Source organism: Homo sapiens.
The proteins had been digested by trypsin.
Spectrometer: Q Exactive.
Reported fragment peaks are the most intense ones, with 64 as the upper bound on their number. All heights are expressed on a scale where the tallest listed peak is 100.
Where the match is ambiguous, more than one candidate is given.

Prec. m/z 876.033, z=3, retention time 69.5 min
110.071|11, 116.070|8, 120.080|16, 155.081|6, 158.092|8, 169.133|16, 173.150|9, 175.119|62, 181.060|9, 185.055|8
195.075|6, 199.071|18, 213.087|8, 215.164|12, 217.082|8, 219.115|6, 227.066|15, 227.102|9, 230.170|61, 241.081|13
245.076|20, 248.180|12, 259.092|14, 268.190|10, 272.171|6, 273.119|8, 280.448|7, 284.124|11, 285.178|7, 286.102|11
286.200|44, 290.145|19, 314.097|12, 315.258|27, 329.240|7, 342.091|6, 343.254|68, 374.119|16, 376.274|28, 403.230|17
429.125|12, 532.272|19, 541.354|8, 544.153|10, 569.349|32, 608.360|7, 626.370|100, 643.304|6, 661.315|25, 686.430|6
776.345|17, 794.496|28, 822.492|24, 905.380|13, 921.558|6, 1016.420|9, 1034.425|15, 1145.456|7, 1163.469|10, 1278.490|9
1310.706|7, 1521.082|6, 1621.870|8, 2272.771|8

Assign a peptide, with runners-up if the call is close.
[TMT6plex]-LPEGPVDS[Phospho]EDDEEEDEEIDR
Confidence: 99%
Lower-ranked matches: none close

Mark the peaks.
internal GP 155.081
y1-NH3 158.092
y1 175.119
internal ED-CO 217.082
internal ED-H2O 227.066
internal PE 227.102
whole tag 230.170
internal EE-H2O 241.081
internal ED 245.076
internal EE 259.092
y2-NH3 273.119
internal PEG 284.124
y2 290.145
a1 315.258
b1 343.254
internal DEE 374.119
y3 403.230
y4 532.272
a3 541.354
b3 569.349
b4-H2O 608.360
b4 626.370
y5-H2O 643.304
y5 661.315
y6 776.345
a6 794.496
b6 822.492
y7 905.380
y8-H2O 1016.420
y8 1034.425
y9-H2O 1145.456
y9 1163.469
y10 1278.490

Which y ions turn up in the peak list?
y1, y2, y3, y4, y5, y6, y7, y8, y9 and y10.

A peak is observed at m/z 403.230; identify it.
Ion: y3. m/z: 403.230. Corresponds to the last 3 residues (IDR), charge 1+.